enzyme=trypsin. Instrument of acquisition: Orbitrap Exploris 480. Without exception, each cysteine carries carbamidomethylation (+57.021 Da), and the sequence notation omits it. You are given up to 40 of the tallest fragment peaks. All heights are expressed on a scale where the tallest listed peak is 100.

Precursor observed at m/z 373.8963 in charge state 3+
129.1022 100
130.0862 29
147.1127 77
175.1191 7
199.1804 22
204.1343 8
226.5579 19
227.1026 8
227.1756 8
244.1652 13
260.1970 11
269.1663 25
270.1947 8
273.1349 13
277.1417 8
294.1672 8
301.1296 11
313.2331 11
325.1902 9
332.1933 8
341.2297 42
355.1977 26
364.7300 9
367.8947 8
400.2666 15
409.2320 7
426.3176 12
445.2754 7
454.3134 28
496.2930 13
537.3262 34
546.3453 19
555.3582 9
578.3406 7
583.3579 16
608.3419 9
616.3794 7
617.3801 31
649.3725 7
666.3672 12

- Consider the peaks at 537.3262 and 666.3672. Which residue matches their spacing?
  A difference of 129.0410 is observed; it matches glutamate (E), residue mass 129.0426.

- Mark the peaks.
  y1 +K at 147.1127, y2 +P at 244.1652, y3 +R at 400.2666, y4 +H at 537.3262, y4++ at 269.1663, y5 +E at 666.3672, b2 +RL at 270.1947, b3 +A at 341.2297, b4 +L at 454.3134, b5 +E at 583.3579, y1-H2O at 129.1022, y1-NH3 at 130.0862, a3 at 313.2331, a4 at 426.3176, a5 at 555.3582, precursor-H2O+++ at 367.8947, HR internal at 294.1672

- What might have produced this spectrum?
  RLALEHRPK (very high, 99%)

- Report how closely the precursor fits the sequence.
  -0.2 ppm, based on a calculated m/z of 373.8964.